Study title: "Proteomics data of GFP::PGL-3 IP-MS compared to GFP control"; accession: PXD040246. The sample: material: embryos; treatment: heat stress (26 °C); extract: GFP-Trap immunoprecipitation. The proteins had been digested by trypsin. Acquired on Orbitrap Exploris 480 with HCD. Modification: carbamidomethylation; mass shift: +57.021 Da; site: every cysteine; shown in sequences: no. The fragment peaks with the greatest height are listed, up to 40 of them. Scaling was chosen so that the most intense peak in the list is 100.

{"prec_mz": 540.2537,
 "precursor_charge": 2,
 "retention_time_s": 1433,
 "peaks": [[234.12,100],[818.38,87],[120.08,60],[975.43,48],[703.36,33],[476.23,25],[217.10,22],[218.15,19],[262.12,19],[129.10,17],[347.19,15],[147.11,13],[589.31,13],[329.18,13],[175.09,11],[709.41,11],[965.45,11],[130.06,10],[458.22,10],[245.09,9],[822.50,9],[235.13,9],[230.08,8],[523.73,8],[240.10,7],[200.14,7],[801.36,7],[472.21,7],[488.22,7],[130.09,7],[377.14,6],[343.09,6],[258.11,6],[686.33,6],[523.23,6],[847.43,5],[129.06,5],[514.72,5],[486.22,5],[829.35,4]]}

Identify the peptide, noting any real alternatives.
NFDNIEEAK
Reliability: very high
Could also be: none

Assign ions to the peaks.
120.08 [immonium F]; 129.10 [y1-H2O]; 130.09 [y1-NH3]; 147.11 [y1]; 200.14 [y2-H2O]; 218.15 [y2]; 230.08 [int DN]; 234.12 [a2]; 245.09 [b2-NH3]; 262.12 [b2]; 329.18 [y3-H2O]; 347.19 [y3]; 377.14 [b3]; 458.22 [y4-H2O]; 476.23 [y4]; 486.22 [int NIEE]; 589.31 [y5]; 686.33 [y6-NH3]; 703.36 [y6]; 801.36 [y7-NH3]; 818.38 [y7]; 965.45 [y8]

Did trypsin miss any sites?
There are none.

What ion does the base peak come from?
Identity of m/z 234.12: a2 - the first 2 residues (NF), charge 1+, minus CO.

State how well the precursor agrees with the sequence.
The deviation from the calculated m/z of 540.2538 is -0.2 ppm.